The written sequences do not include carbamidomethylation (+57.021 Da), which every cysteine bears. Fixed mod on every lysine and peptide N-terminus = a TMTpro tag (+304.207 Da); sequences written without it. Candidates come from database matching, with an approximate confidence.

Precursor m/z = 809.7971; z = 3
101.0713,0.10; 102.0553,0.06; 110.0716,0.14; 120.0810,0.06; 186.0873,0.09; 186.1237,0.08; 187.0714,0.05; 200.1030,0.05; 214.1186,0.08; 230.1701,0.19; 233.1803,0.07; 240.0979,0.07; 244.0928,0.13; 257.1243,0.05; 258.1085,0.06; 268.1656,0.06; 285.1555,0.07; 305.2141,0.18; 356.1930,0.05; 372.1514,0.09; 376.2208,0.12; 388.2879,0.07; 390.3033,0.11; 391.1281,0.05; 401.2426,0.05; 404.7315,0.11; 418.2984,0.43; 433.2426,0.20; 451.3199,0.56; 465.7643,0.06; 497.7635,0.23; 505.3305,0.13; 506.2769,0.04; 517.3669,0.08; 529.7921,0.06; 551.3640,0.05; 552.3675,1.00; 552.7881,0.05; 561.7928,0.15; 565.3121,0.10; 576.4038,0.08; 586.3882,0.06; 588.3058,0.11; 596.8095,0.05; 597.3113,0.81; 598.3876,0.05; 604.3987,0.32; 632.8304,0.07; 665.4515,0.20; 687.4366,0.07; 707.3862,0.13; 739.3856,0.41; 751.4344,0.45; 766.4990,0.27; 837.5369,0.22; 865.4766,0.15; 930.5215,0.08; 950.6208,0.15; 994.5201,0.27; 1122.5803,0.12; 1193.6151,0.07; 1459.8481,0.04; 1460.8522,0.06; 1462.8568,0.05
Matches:
1) ISVM[Oxidation]GGEQAANVLATITK 99%
Formula: C93[13C]14H185N23[15N]4O33S
Calculated monoisotopic mass: 2426.3700 Da
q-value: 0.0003
Protein: Methylcrotonoyl-CoA carboxylase beta chain, mitochondrial (MCCC2, Q9HCC0)
Location: 470-487
Taxon: Homo sapiens
Order taken from the database: A10-V12
Annotated peaks: {"immonium Q": 101.0713, "immonium E": 102.0553, "internal-AN": 186.0873, "internal-NV-CO": 186.1237, "internal-GE": 187.0714, "internal-QA": 200.1030, "internal-NV": 214.1186, "internal-EQ-H2O": 240.0979, "internal-GGE": 244.0928, "internal-AAN": 257.1243, "internal-EQ": 258.1085, "internal-ANV": 285.1555, "intact tag": 305.2141, "internal-AANV": 356.1930, "internal-GGEQ": 372.1514, "a(1)": 390.3033, "internal-M[Oxidation]GGE": 391.1281, "b(1)": 418.2984, "y(1)": 451.3199, "b(2)": 505.3305, "y(2)": 552.3675, "a(3)": 576.4038, "b(3)-H2O": 586.3882, "b(3)": 604.3987, "y(3)": 665.4515, "b(4)-CH4SO": 687.4366, "b(4)": 751.4344, "y(4)": 766.4990, "y(5)": 837.5369, "b(6)": 865.4766, "b(7)-CH4SO": 930.5215, "y(6)": 950.6208, "b(7)": 994.5201, "b(8)": 1122.5803, "b(9)": 1193.6151}

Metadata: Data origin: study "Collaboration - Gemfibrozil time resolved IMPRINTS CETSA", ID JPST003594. The sample material stems from Homo sapiens. Proteolysis was carried out with trypsin. The measurements used Q Exactive as the mass spectrometer and HCD for fragmentation.